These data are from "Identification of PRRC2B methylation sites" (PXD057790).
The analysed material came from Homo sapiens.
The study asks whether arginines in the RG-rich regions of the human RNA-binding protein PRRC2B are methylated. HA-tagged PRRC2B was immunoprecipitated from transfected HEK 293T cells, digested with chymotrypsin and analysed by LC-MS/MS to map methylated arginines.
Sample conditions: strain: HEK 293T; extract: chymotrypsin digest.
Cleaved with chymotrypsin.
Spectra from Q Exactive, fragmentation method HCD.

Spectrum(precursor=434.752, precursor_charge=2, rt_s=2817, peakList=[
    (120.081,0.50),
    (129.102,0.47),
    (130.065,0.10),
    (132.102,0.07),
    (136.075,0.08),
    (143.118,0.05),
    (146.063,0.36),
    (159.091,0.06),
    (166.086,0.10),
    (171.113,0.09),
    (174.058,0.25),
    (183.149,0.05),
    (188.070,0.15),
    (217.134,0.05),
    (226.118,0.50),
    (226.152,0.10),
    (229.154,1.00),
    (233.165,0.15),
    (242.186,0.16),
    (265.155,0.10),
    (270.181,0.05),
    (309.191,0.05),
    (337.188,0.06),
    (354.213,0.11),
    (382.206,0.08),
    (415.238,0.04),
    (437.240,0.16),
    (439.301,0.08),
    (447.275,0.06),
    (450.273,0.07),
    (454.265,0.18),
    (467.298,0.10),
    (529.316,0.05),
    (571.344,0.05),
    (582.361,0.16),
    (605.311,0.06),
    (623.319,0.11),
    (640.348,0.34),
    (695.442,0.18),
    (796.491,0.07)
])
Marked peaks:
y(1) +L: 132.102
y(2) +P: 229.154
y(4) +PQ: 454.265
y(5) +K: 582.361
y(6) +L: 695.442
b(1) +(ac)-M: 174.058
b(3) +LK: 415.238
b(5) +PQ: 640.348
y(4)-NH3: 437.240
b(5)-NH3: 623.319
a(1): 146.063
internal PQ: 226.118
internal LK: 242.186
internal KPQ: 354.213
internal LKPQ: 467.298
Top candidate: (ac)-MLKPQPL (confidence 0.99)
Modified residues: acetylation on the N-terminus; Chemical formula: C40H69N9O10S; Monoisotopic mass: 867.4888 Da; Share of listed intensity explained: 58%; Bond coverage: 5 of 6; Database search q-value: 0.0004; Neutral mass: 867.489 Da; Stretches of unproven order: P4-Q5